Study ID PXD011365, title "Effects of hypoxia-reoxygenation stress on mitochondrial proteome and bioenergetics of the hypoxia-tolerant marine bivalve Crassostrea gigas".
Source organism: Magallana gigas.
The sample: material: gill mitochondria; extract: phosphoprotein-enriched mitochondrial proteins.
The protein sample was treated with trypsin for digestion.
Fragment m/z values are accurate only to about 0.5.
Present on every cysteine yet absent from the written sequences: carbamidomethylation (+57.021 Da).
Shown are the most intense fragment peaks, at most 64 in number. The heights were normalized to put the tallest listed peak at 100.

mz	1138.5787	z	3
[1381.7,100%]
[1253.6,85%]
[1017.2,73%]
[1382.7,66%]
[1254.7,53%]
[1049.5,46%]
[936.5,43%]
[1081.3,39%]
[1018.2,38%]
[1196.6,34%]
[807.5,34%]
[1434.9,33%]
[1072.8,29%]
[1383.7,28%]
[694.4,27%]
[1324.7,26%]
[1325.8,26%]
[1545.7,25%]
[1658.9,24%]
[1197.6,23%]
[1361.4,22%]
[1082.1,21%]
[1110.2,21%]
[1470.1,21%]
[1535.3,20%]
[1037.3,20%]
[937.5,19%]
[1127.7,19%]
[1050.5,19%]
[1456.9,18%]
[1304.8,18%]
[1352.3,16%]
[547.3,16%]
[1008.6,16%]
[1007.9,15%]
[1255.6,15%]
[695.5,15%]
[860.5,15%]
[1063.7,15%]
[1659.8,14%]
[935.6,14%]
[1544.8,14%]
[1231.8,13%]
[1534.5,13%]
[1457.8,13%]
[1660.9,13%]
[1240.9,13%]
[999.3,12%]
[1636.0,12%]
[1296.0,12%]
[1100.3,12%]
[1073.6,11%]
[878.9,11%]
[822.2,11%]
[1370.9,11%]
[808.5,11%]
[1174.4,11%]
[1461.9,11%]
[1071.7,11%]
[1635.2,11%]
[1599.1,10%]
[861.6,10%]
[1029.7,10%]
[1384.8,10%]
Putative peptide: LLTSEMGKPLAESVGELNYGAGFLELFAEEAK
ID confidence: 0.99
Competing matches: none found
Modified residues: none; Elemental formula: C154H241N35O50S; Calculated mass: 3412.7112 Da; Precursor mass error: +0.9 ppm; Cleavages seen: 17 of 31; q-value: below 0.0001; Observed mass: 3412.714 Da
Marked peaks: y(5) = 547.3, y(6) = 694.4, y(6) isotope = 695.5, y(7) = 807.5, y(7) isotope = 808.5, b(16) 2+ = 822.2, b(8) = 860.5, b(8) isotope = 861.6, b(17) 2+ = 878.9, b(18) 2+ = 935.6, y(8) = 936.5, y(8) isotope = 937.5, b(19) 2+ = 1017.2, y(9) = 1049.5, y(9) isotope = 1050.5, b(21) 2+ = 1081.3, y(10) = 1196.6, y(10) isotope = 1197.6, y(11) = 1253.6, y(11) isotope = 1254.7, y(12) = 1324.7, y(12) isotope = 1325.8, y(13) = 1381.7, y(13) isotope = 1382.7, b(14) = 1456.9, b(14) isotope = 1457.8, b(28) 2+ = 1470.1, b(29) 2+ = 1534.5, y(14) = 1544.8, b(30) 2+ = 1599.1, y(15) = 1658.9, y(15) isotope = 1659.8